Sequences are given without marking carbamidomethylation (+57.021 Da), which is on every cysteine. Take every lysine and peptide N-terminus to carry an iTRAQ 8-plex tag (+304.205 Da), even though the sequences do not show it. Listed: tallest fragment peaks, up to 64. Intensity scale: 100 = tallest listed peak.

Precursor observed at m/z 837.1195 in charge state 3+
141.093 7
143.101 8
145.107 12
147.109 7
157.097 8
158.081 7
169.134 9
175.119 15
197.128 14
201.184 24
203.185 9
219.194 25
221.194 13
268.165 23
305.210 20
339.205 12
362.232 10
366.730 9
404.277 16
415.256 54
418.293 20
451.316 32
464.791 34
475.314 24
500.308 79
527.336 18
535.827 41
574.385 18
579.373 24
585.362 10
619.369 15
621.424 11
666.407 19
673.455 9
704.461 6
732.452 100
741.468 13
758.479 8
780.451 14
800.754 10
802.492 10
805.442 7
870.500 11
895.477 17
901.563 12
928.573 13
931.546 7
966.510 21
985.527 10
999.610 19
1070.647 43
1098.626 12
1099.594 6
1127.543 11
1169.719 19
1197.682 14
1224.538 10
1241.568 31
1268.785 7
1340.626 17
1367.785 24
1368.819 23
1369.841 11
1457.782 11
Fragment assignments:
| m/z | ion |
|---|---|
| 451.32 | y1 +K |
| 579.37 | y3 +GA |
| 666.41 | y4 +S |
| 780.45 | y5 +N |
| 895.48 | y6 +D |
| 966.51 | y7 +A |
| 1241.57 | y9 +N(+0.98)C |
| 1340.63 | y10 +V |
| 404.28 | b1 +V |
| 619.37 | b4 +SAG |
| 732.45 | b5 +L |
| 928.57 | b7 +PV |
| 999.61 | b8 +A |
| 1070.65 | b9 +A |
| 1169.72 | b10 +V |
| 1268.79 | b11 +V |
| 1224.54 | y9-17 |
| 704.46 | a5 |
| 268.17 | internal GLP |
| 305.21 | intact tag |
Rank 1: VSAGLPVAAVVN(+0.98)CADNSGAK (highly likely)
Precursor error: -4.0 ppm
Matched intensity: 40%
Backbone bonds with an ion: 14 of 19
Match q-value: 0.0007
Protein match: 60S ribosomal protein L23 (rpl14, B7GDH3)
Protein positions: 19-38

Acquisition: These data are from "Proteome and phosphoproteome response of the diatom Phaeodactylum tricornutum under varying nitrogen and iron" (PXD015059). Sample origin: Phaeodactylum tricornutum. Experimental condition: material: cells. Digestion enzyme: trypsin. The mass spectrometer was LTQ Orbitrap Velos.